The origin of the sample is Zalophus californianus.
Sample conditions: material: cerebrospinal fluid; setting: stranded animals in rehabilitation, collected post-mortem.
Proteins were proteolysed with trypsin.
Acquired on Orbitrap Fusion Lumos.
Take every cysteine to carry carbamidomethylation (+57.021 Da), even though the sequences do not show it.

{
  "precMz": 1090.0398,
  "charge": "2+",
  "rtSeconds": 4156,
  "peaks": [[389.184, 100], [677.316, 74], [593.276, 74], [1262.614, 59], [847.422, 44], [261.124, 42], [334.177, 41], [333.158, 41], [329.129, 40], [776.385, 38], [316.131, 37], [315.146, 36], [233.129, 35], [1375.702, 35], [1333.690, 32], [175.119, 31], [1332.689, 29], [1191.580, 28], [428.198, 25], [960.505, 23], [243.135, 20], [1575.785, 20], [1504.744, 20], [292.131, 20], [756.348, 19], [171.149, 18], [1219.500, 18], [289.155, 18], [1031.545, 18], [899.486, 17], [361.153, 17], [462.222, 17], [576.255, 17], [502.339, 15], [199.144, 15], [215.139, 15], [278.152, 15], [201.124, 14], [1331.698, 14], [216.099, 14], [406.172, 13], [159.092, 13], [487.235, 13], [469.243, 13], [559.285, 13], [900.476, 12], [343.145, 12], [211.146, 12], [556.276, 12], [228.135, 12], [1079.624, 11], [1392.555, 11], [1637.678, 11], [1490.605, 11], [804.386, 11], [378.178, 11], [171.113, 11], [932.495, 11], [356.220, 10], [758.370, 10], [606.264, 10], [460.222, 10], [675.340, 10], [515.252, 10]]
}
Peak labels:
462.222,y4
677.316,y6 +SQ
776.385,y7 +V
847.422,y8 +A
960.505,y9 +L
1031.545,y10 +A
1191.580,y11 +C
1262.614,y12 +A
1375.702,y13 +I
1504.744,y14 +E
1575.785,y15 +A
199.144,b2 +VV
804.386,b9
1332.689,b14
758.370,y7-18
171.149,a2
1333.690,b14 iso1
Candidate: VVYGGGAAEIACALAVSQEADK (0.99)
Theoretical neutral mass: 2178.0627 Da
Precursor mass error: +1.1 ppm
Backbone bonds with an ion: 12 of 21
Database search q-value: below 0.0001
Taxon: Zalophus californianus
Observed mass: 2178.065 Da
Residues whose order the peaks leave open: Y3-A7, S17-Q18, E19-K22